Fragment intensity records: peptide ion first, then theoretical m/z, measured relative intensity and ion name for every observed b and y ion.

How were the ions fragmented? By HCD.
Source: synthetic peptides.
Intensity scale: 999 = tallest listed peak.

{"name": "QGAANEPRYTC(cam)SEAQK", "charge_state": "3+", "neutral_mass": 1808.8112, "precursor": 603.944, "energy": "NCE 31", "mzs": [147.1128, 186.0873, 257.1244, 275.1714, 346.2085, 475.2511, 562.2831, 571.7666, 620.2930, 684.8143, 722.3138, 732.8123, 741.8357, 768.3308, 777.3543, 812.8729, 823.3615, 832.3601, 841.3835], "intensities": [130, 80, 50, 60, 90, 30, 40, 30, 999, 210, 60, 30, 400, 30, 260, 160, 120, 30, 220], "annotation": ["y1", "b2", "b3", "y2", "y3", "y4", "y5", "y9++", "y10++", "y11++", "y6", "b13++", "y12++", "b14++", "y13++", "y14++", "y7", "b15++", "y15++"]}

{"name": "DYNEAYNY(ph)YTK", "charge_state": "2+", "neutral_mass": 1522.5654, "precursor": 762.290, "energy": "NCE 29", "mzs": [147.1128, 248.1605, 279.0975, 393.1405, 411.2238, 522.1830, 654.2535, 768.2964, 931.3597, 1002.3969, 1131.4395, 1245.4824], "intensities": [280, 90, 230, 80, 110, 140, 90, 559, 999, 849, 280, 260], "annotation": ["y1", "y2", "b2", "b3", "y3", "b4", "y4", "y5", "y6", "y7", "y8", "y9"]}

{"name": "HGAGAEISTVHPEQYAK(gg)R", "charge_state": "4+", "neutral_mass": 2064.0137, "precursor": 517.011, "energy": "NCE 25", "mzs": [195.0876, 262.1166, 318.6586, 323.1462, 362.1747, 394.1833, 417.2568, 477.2443, 488.2939, 503.2592, 514.9390, 523.2260, 571.7887, 621.3229, 636.3100, 643.8098, 671.8467, 707.8391, 715.3628, 771.9048, 789.3708, 836.4261, 1005.5112], "intensities": [10, 30, 20, 40, 30, 200, 30, 50, 50, 40, 30, 739, 90, 70, 100, 20, 220, 70, 999, 160, 10, 10, 110], "annotation": ["b2", "b6++", "b7++", "b4", "b8++", "b5", "y2", "y11+++", "y3", "y7++", "y12+++", "b6", "y8++", "y9++", "b7", "b13++", "y10++", "b14++", "y11++", "y12++", "b15++", "y13++", "y7"]}

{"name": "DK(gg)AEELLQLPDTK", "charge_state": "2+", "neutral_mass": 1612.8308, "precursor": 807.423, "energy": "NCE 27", "mzs": [147.1128, 248.1605, 358.1721, 363.1874, 429.2092, 460.2402, 558.2518, 573.3243, 687.2944, 701.3828, 749.9092, 800.3785, 814.4669, 913.4625, 927.5510, 1041.5211, 1056.5935, 1154.6052, 1185.6361, 1251.6580, 1256.6732, 1366.6849], "intensities": [30, 220, 210, 40, 200, 999, 80, 340, 70, 180, 70, 130, 250, 130, 180, 130, 200, 240, 280, 10, 480, 20], "annotation": ["y1", "y2", "b2", "y3", "b3", "y4", "b4", "y5", "b5", "y6", "y12++", "b6", "y7", "b7", "y8", "b8", "y9", "b9", "y10", "b10", "y11", "b11"]}

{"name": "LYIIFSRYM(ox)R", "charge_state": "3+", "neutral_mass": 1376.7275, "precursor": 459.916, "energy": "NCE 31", "mzs": [175.1190, 277.1547, 390.2387, 438.2133, 494.7553, 551.2973, 632.8290], "intensities": [114, 363, 45, 159, 409, 999, 431], "annotation": ["y1", "b2", "b3", "y6++", "y7++", "y8++", "y9++"]}

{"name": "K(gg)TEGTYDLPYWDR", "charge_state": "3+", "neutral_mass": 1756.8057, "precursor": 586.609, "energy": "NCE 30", "mzs": [175.1190, 290.1459, 344.1928, 368.6743, 425.2163, 455.2010, 473.2354, 476.2252, 530.2569, 631.3046, 639.2885, 736.3413, 794.3679, 849.4254, 909.3948, 964.4523, 1022.4789], "intensities": [90, 20, 30, 500, 20, 30, 40, 190, 20, 130, 280, 999, 50, 60, 410, 50, 100], "annotation": ["y1", "y2", "b2", "y5++", "y6++", "b7++", "b3", "y3", "b4", "b5", "y4", "y5", "b6", "y6", "b7", "y7", "b8"]}